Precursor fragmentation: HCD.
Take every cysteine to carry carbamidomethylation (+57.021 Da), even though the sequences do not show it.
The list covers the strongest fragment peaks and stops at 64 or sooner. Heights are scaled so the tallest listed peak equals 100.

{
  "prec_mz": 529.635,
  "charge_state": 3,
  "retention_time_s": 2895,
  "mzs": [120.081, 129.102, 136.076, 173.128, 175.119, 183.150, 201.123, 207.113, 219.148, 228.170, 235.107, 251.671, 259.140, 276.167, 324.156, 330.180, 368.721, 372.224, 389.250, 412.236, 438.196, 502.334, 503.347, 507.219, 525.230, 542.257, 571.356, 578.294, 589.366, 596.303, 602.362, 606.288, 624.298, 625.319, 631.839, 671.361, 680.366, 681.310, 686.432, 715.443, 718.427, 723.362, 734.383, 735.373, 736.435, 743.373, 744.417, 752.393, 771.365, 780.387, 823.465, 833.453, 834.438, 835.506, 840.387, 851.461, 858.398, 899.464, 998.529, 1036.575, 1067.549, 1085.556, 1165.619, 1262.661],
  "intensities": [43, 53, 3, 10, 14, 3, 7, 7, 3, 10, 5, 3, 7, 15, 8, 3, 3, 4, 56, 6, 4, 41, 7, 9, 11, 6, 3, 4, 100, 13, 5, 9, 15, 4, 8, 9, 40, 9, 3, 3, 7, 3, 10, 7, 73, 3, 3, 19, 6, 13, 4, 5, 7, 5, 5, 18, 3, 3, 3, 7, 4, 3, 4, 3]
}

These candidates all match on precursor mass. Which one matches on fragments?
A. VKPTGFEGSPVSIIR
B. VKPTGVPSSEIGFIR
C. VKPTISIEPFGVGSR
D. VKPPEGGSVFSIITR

Choose D, VKPPEGGSVFSIITR. Compare the matched b and y ions: 6 for A, 6 for B, 6 for C and 20 for D.

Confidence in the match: high
Marked peaks:
imm F	120.081
SI-CO internal	173.128
y1	175.119
SI internal	201.123
FS-CO internal	207.113
b2	228.170
FS internal	235.107
y4++	251.671
y2-NH3	259.140
y2	276.167
PPE internal	324.156
y6++	368.721
y3-NH3	372.224
y3	389.250
PPEGG internal	438.196
y4	502.334
PPEGGS internal	525.230
y5-H2O	571.356
y5	589.366
y12++	631.839
y13-H2O++	671.361
y13++	680.366
y6-H2O	718.427
b8-H2O	734.383
b8-NH3	735.373
y6	736.435
y14++	744.417
b8	752.393
a9	823.465
b9-H2O	833.453
b9-NH3	834.438
y7	835.506
b9	851.461
b10	998.529
y10	1036.575
b11-H2O	1067.549
b11	1085.556
y11	1165.619
y12	1262.661